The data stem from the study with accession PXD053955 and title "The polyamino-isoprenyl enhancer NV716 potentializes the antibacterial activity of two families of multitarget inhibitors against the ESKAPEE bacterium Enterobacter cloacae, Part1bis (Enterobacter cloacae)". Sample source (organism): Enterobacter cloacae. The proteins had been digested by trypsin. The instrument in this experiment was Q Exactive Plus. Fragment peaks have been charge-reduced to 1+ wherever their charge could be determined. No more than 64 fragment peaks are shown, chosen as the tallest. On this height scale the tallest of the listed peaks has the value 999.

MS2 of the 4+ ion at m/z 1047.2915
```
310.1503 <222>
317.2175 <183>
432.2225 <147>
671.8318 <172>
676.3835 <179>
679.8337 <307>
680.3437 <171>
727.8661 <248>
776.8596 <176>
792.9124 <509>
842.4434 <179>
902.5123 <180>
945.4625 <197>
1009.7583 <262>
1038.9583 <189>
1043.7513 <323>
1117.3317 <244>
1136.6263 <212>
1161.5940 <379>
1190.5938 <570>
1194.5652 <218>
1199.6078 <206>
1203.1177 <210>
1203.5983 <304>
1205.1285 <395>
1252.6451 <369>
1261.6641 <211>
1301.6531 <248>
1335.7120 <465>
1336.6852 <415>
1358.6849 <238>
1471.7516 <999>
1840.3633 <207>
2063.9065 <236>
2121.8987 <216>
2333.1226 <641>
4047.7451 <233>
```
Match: ALEM[+15.9949]AGIDKDQIGLIVVATTSATHAFPSAAC[+57.0215]QVQNMLGIK
Match confidence: toss-up, 45%
Not ruled out: AIEM[+15.9949]AGIDKDQIGLIVVATTSATHAFPSAAC[+57.0215]QVQNMLGIK (toss-up, 45%)
Observed mass: 4185.137 Da
Peak assignments, taking the likeliest candidate: [(317.2175, "y(3)"), (902.5123, "y(8)"), (1190.5938, "y(10)"), (1261.6641, "y(11)"), (2333.1226, "y(22)"), (945.4625, "b(9)"), (1301.6531, "b(12)"), (1358.6849, "b(13)"), (679.8337, "b(13)++"), (1471.7516, "b(14)"), (792.9124, "b(15)++"), (842.4434, "b(16)++"), (1335.7120, "b(26)++"), (727.8661, "b(14)-NH3++"), (310.1503, "int ATH")]